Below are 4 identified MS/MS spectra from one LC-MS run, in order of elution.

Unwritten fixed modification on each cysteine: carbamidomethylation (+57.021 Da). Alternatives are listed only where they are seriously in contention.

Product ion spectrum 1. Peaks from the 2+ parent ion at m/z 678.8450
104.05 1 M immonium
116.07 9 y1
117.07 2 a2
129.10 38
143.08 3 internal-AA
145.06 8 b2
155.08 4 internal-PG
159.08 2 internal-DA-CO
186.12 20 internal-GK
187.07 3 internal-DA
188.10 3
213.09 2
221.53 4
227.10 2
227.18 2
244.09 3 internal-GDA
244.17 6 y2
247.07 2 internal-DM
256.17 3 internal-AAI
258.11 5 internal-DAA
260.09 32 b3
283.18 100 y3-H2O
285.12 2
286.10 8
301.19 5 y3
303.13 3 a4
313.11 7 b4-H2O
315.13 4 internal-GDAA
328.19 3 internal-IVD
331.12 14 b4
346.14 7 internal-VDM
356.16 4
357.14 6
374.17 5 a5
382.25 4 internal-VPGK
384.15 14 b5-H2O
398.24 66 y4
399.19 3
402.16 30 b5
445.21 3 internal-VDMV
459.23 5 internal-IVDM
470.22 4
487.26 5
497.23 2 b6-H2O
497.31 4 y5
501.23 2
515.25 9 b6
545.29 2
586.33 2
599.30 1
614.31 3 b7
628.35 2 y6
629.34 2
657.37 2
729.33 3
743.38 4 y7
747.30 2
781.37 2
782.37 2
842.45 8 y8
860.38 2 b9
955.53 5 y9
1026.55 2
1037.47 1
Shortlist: {"SGDAAIVDMVPGKP": "very high, 99%"}
Monoisotopic mass: 1355.6755 Da | Error: -0.0 ppm | Matched intensity: 79% | Observed mass: 1355.675 Da

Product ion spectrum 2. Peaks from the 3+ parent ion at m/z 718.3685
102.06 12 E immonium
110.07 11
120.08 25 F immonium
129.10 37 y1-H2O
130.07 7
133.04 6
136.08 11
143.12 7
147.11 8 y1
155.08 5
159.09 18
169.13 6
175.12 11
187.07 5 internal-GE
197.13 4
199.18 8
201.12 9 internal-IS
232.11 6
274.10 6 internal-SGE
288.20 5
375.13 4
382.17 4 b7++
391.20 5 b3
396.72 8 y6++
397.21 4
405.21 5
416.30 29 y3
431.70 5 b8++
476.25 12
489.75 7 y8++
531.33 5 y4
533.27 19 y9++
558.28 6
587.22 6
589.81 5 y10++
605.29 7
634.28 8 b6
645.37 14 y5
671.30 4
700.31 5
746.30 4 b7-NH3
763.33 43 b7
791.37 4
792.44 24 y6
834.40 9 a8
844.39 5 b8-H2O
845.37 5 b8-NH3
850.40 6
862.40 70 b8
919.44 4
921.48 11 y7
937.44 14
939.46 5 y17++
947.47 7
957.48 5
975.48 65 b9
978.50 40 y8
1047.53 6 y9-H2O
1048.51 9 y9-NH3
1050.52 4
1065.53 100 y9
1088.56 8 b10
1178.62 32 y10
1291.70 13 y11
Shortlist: {"KFDGGEEVLISGEFNDLRK": "very high, 99%"}
Monoisotopic mass: 2152.0800 Da | Error: +1.7 ppm | Matched intensity: 76% | Source protein: 2,4-dienoyl-CoA reductase [(3E)-enoyl-CoA-producing], mitochondrial (DECR1, Q16698) | Observed mass: 2152.084 Da

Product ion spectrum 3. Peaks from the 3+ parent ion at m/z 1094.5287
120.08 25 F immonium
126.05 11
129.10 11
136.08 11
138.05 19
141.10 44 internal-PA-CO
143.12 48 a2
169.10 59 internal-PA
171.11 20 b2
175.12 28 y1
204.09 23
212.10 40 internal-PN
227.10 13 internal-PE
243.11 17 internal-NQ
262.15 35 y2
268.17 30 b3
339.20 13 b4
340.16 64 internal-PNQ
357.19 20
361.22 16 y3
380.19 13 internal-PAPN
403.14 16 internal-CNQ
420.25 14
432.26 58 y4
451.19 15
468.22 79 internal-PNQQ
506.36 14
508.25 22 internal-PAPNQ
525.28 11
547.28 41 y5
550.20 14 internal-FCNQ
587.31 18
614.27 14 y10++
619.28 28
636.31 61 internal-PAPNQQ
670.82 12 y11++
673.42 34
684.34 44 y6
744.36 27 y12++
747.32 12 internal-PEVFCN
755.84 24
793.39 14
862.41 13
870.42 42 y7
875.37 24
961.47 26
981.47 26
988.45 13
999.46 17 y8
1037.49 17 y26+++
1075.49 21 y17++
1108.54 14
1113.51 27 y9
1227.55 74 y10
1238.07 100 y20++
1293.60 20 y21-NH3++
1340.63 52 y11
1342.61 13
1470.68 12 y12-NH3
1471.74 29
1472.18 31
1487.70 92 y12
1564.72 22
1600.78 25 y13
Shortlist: {"AVPAPNQQPEVFCNQIFINNEWHDAVSR with an M+1 precursor": "high, 85%", "anything else": "very low, 15%"}
Monoisotopic mass: 3279.5520 Da | Matched intensity: 74% | Source protein: Aldehyde dehydrogenase, mitochondrial (ALDH2, P05091) | Observed mass: 3280.564 Da (M+1 peak)

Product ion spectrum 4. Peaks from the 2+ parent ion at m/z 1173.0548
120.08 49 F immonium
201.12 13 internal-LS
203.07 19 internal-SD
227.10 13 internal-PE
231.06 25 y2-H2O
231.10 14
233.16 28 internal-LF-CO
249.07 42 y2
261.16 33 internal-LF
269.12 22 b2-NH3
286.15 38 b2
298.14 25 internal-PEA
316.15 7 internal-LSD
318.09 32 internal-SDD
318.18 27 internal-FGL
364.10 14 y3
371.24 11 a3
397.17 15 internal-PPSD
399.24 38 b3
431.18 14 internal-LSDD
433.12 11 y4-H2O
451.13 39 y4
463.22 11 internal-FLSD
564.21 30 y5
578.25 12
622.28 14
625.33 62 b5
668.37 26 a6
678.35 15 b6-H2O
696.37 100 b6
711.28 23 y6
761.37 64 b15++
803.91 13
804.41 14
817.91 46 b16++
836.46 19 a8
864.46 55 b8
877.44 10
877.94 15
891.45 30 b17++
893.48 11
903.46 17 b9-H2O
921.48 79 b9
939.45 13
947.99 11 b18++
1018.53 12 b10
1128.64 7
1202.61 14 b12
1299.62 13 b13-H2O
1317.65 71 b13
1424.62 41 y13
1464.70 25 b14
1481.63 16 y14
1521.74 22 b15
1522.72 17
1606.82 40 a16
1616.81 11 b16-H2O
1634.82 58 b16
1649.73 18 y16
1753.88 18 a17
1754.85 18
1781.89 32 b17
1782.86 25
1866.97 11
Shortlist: {"ERIPEAPAGPPSDFGLFLSDDD": "very high, 99%"}
Monoisotopic mass: 2344.0859 Da | Error: +3.9 ppm | Matched intensity: 89% | Source protein: Talin-1 (TLN1, Q9Y490) | Observed mass: 2344.095 Da

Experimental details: The sample analysed here came from Homo sapiens. The sample: material: liver tissue; method: LC-MS/MS, Q Exactive HF. Fragmentation = HCD.